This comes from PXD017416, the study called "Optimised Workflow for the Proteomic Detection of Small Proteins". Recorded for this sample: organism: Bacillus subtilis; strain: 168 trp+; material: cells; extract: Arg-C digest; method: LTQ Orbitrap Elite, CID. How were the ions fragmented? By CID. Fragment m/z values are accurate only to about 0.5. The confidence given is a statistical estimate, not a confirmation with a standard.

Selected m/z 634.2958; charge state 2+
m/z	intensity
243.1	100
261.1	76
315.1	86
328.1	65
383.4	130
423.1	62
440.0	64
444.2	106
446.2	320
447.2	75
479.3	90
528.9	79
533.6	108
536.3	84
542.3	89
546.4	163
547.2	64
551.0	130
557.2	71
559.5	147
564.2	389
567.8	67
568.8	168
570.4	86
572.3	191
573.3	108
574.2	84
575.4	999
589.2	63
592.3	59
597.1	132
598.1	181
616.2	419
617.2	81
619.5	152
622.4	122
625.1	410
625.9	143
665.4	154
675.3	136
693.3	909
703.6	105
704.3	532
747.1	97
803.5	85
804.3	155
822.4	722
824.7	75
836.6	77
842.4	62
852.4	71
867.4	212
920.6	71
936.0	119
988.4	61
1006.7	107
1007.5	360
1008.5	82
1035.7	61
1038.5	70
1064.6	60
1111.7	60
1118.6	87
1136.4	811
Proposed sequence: LTWYEEGGAEL [99%]
Mods: none
Theoretical neutral mass: 1266.5768 Da
Mass error: +0.2 ppm
Intensity explained: 61%
Neutral mass: 1266.577 Da
Termini: one end was not made by the enzyme
Order not fixed by the main ion series: L1-W3, G7-A9
What each peak is: 243.1 y2-H2O, 261.1 y2, 383.4 b3-H2O, 446.2 y5, 447.2 y5 isotope, 536.3 a4, 546.4 b4-H2O, 547.2 b4-H2O isotope, 557.2 y6-H2O, 564.2 b4, 575.4 y6, 625.1 parent-H2O^2, 665.4 a5, 675.3 b5-H2O, 693.3 b5, 704.3 y7, 822.4 b6, 867.4 y8, 1007.5 b9, 1008.5 b9 isotope, 1118.6 b10-H2O, 1136.4 b10